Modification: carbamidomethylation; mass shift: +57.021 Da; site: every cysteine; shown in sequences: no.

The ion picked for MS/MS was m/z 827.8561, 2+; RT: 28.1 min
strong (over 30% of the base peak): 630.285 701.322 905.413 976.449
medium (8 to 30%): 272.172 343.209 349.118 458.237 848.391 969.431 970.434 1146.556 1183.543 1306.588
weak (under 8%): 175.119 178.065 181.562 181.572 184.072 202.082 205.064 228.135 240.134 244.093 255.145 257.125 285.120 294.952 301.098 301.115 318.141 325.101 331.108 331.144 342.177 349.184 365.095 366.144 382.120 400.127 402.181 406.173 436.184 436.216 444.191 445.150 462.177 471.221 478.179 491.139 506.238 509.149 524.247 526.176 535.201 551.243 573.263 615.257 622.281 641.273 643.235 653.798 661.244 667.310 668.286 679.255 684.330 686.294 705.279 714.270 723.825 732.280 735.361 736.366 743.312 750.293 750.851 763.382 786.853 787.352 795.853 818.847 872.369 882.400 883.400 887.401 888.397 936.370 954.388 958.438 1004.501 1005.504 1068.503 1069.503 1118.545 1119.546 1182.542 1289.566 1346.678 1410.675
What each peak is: {"y(1)": 175.12, "b(3)-18": 184.07, "b(3)": 202.08, "int(GM[Oxidation])": 205.06, "int(AGD)": 244.09, "y(2)-17": 255.15, "y(2)": 272.17, "b(4)-64": 285.12, "b(4)-18": 331.11, "int(CK[Acetyl])": 331.14, "y(3)": 343.21, "b(4)": 349.12, "int(GM[Oxidation]C)": 365.10, "int(CK[Acetyl]A)": 402.18, "b(5)-64": 445.15, "y(4)": 458.24, "int(M[Oxidation]CK[Acetyl])": 478.18, "b(5)-18": 491.14, "b(5)": 509.15, "int(GM[Oxidation]CK[Acetyl])": 535.20, "y(5)": 573.26, "b(6)-64": 615.26, "y(6)": 630.29, "y(12)^2+": 653.80, "b(6)-18": 661.24, "b(6)": 679.26, "b(7)-64": 686.29, "y(7)": 701.32, "b(7)-18": 732.28, "b(8)-64": 743.31, "b(7)": 750.29, "parent-64^2+": 795.85, "parent-18^2+": 818.85, "y(8)": 848.39, "y(9)-18": 887.40, "y(9)-18 isotope": 888.40, "y(9)": 905.41, "b(9)-18": 936.37, "b(9)": 954.39, "y(10)-18": 958.44, "y(10)": 976.45, "y(11)": 1146.56, "y(12)-17": 1289.57, "y(12)": 1306.59}
Candidate peptides: {"GSGM[Oxidation]CK[Acetyl]AGFAGDDAPR": "99%"}
Chemical formula: C66H103N21O25S2; Calculated mass: 1653.6875 Da; Mass error: +6.1 ppm; Intensity explained: 75%; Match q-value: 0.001; Measured neutral mass: 1653.698 Da; Specificity: one end was not made by the enzyme; Order taken from the database: G1-G3

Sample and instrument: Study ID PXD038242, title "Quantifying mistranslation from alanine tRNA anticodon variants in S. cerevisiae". The biological source of the sample is Saccharomyces cerevisiae. The sample: material: cells; medium: medium lacking leucine and uracil. For digestion, trypsin was used. Spectra were acquired by HCD fragmentation; the instrument was Orbitrap Eclipse.